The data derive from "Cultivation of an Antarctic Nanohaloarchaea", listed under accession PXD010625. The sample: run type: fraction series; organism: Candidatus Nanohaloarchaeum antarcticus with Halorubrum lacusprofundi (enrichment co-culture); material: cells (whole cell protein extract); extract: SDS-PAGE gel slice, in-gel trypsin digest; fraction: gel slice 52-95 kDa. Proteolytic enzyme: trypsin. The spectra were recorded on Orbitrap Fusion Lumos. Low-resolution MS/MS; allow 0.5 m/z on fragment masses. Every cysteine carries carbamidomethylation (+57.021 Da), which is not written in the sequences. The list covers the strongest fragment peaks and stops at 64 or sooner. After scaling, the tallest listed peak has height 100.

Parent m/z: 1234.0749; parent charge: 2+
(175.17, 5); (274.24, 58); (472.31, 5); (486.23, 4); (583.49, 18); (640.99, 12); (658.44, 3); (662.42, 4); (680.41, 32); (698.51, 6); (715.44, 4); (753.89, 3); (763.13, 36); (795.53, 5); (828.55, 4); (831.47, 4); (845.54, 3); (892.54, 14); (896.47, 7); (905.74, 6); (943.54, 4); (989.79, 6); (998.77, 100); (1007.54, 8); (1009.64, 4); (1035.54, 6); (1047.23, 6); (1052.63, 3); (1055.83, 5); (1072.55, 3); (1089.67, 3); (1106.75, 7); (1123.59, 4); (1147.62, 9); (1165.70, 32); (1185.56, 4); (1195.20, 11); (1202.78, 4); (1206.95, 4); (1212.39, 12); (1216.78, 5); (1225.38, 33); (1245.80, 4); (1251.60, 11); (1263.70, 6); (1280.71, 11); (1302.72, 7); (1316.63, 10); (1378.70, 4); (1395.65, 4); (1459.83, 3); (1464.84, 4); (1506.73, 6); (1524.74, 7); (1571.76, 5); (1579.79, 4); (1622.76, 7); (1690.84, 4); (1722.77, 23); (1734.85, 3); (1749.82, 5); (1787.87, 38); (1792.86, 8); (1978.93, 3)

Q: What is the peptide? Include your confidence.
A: AALTDWGLDEDDIRTDQYDVR
P(correct): 0.99

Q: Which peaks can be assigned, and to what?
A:
y16++ 998.77
y2+ 274.24
b16+ 1787.87
y12++ 763.13
p-H2O++ 1225.38
y9+ 1165.70
y5+ 680.41
y10++ 640.99
y10+ 1280.71
y9-H2O+ 1147.62
y15-NH3+ 1792.86
y12+ 1524.74
b12+ 1302.72
y13-NH3+ 1622.76
y18++ 1106.75
y7+ 896.47
y10-NH3+ 1263.70
y12-H2O+ 1506.73
y8-NH3+ 1035.54
y1+ 175.17
b5+ 472.31
b14+ 1571.76
y6+ 795.53
b7+ 715.44
y11+ 1395.65
y11-NH3+ 1378.70
y5-H2O+ 662.42
b9+ 943.54
b8+ 828.55
y16-NH3+ 1978.93
y12-H2O++ 753.89
y8+ 1052.63
b6+ 658.44
b10+ 1072.55
y14-H2O+ 1734.85

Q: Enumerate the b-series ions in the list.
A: b5, b6, b7, b8, b9, b10, b12, b14 and b16.

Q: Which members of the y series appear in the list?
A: y1, y2, y5, y6, y7, y8, y9, y10, y11, y12, y16 and y18.